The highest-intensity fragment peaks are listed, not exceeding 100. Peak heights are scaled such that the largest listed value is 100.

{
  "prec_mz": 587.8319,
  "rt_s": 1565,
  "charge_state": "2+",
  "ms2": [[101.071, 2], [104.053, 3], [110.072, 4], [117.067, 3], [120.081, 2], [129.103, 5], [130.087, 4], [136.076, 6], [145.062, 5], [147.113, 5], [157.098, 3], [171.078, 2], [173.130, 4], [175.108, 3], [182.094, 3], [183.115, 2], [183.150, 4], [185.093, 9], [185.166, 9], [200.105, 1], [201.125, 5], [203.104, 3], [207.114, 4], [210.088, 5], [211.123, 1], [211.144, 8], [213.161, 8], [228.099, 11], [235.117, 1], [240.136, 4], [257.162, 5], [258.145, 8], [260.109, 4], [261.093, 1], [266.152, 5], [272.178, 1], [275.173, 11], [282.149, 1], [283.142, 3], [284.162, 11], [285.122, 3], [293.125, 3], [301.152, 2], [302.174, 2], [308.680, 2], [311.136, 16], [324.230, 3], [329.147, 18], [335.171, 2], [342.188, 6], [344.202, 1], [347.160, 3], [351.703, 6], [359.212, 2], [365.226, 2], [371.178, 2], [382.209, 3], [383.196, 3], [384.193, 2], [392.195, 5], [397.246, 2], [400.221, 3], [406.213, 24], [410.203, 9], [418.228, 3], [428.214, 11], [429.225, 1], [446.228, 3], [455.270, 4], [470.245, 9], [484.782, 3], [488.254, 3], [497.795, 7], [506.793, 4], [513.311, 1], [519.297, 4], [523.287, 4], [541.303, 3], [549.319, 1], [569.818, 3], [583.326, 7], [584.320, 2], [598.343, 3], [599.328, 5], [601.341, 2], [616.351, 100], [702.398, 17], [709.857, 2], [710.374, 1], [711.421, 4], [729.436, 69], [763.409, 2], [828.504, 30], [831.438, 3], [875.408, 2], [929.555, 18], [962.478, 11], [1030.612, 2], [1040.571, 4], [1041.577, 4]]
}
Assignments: 147.113 [y1+]; 275.173 [y2+]; 406.213 [y3+]; 519.297 [y4+]; 616.351 [y5+]; 308.680 [y5++]; 729.436 [y6+]; 365.226 [y6++]; 828.504 [y7+]; 929.555 [y8+]; 1030.612 [y9+]; 145.062 [b2+]; 347.160 [b4+]; 446.228 [b5+]; 129.103 [y1-H2O+]; 130.087 [y1-NH3+]; 257.162 [y2-H2O+]; 258.145 [y2-NH3+]; 599.328 [y5-NH3+]; 506.793 [y9-H2O++]; 228.099 [b3-H2O+]; 329.147 [b4-H2O+]; 428.214 [b5-H2O+]; 541.303 [b6-H2O+]; 117.067 [a2+]; 173.130 [internal-TV-CO]; 175.108 [internal-TT-CO]; 183.115 [internal-TV-H2O]; 183.150 [internal-LP-CO]; 185.093 [internal-TT-H2O]; 185.166 [internal-VL-CO]; 201.125 [internal-TV]; 203.104 [internal-TT]; 211.144 [internal-LP]; 213.161 [internal-VL]; 260.109 [internal-MQ]; 284.162 [internal-TTV-H2O]; 302.174 [internal-TTV]; 324.230 [internal-LPI]; 342.188 [internal-PIM]; 455.270 [internal-LPIM]; 470.245 [internal-PIMQ]; 101.071 [Imm-Q]; 104.053 [Imm-M]
Best match: GSTTVLPIMQK
Certainty: confident, 99%
Modified residues: none; Chemical formula: C51H91N13O16S; Calculated mass: 1173.6427 Da; Precursor error: +5.5 ppm; Intensity explained: 69%; Backbone bonds with an ion: 9 of 10; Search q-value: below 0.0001; From protein: Phosphate-binding protein (pstS, Q728X5); Taxon: Nitratidesulfovibrio vulgaris; Order not fixed by the main ion series: G1-S2

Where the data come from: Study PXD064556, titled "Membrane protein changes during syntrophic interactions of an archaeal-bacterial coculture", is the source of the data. Species listed for the study: Nitratidesulfovibrio vulgaris str. Hildenborough and Methanococcus maripaludis S2. Sample details: material: whole cells; medium: CCMA medium, anaerobic, 37 °C; time: stationary phase. The digesting enzyme was trypsin. Spectra from Orbitrap Exploris 480, fragmentation method HCD.